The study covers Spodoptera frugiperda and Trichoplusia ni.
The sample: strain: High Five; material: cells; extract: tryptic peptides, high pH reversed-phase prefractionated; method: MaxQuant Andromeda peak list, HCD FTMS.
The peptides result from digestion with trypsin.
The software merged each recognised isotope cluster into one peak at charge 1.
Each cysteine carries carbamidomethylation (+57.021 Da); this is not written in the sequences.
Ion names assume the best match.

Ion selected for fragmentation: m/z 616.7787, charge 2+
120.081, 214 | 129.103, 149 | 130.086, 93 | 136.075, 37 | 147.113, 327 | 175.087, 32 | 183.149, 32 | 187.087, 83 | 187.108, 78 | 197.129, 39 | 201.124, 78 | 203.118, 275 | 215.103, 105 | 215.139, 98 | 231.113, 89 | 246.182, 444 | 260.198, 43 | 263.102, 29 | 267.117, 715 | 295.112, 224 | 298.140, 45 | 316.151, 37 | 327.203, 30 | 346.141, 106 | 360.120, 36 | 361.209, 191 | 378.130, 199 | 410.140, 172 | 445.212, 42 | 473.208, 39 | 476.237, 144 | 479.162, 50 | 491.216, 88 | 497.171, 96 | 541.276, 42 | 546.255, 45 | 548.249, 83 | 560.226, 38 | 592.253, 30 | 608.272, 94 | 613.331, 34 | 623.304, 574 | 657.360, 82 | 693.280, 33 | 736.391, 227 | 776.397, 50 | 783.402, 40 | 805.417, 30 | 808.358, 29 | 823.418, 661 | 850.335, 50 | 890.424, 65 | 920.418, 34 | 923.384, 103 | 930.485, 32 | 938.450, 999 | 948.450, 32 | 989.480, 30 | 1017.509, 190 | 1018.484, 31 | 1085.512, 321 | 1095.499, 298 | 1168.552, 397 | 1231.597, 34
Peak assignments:
120.081 imm. F
129.103 y(1)-H2O
130.086 y(1)-NH3
147.113 y(1)
187.108 int. DV-CO
201.124 int. SI
215.103 int. DV
231.113 b(2)-CH4SO
246.182 y(2)
263.102 int. FD
267.117 a(2)
295.112 b(2)
298.140 int. DSI-H2O
316.151 int. DSI
346.141 b(3)-CH4SO
361.209 y(3)
378.130 int. FDD
410.140 b(3)
476.237 y(4)
479.162 b(4)-H2O
491.216 int. IFDD
497.171 b(4)
546.255 b(5)-CH4SO
608.272 prec-NH3++
623.304 y(5)
736.391 y(6)
805.417 y(7)-H2O
808.358 b(7)-CH4SO
823.418 y(7)
923.384 b(8)-CH4SO
938.450 y(8)
1085.512 y(9)
Candidate: M(ox)FDSIFDDVK (firm, 99%)
Modified residues: oxidation on M1 | Calculated mass: 1231.5431 Da | Mass error: -0.2 ppm | Explained intensity: 74% | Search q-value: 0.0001 | Protein's organism: Trichoplusia ni